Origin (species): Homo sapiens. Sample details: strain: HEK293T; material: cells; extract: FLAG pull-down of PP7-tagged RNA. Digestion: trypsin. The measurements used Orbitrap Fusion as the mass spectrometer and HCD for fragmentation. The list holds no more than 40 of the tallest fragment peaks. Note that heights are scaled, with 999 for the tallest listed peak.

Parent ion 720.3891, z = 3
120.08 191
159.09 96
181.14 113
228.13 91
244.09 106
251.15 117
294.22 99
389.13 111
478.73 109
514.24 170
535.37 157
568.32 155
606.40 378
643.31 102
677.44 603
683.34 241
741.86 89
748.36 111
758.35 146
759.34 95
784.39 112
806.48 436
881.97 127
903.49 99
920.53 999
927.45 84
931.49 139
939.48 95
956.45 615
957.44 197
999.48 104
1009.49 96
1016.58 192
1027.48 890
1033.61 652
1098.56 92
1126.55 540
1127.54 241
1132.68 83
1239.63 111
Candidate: HILGFDTGDAVLNEAAQILR[Label:13C(6)]
Estimated probability: 99%
Modified residues: a heavy SILAC label on R20; Theoretical neutral mass: 2158.1478 Da; Intensity explained: 83%; Bond coverage: 14 of 19; Protein: RNA transcription, translation and transport factor protein (RTRAF, Q9Y224); Location: 186-205; Protein's organism: Homo sapiens; Stretches of unproven order: H1-I2, L3-F5, G8-D9, Q17-I18
Fragment annotation: 120.08 (F immonium), 181.14 (y1), 228.13 (internal-LN), 244.09 (internal-NE), 251.15 (b2), 294.22 (y2), 389.13 (internal-DTGD), 478.73 (b9++), 514.24 (b10++), 535.37 (y4), 568.32 (b5), 606.40 (y5), 677.44 (y6), 683.34 (b6), 741.86 (b14++), 784.39 (b7), 806.48 (y7), 903.49 (y8-NH3), 920.53 (y8), 956.45 (b9), 999.48 (a10), 1016.58 (y9-NH3), 1027.48 (b10), 1033.61 (y9), 1098.56 (a11), 1126.55 (b11), 1132.68 (y10), 1239.63 (b12)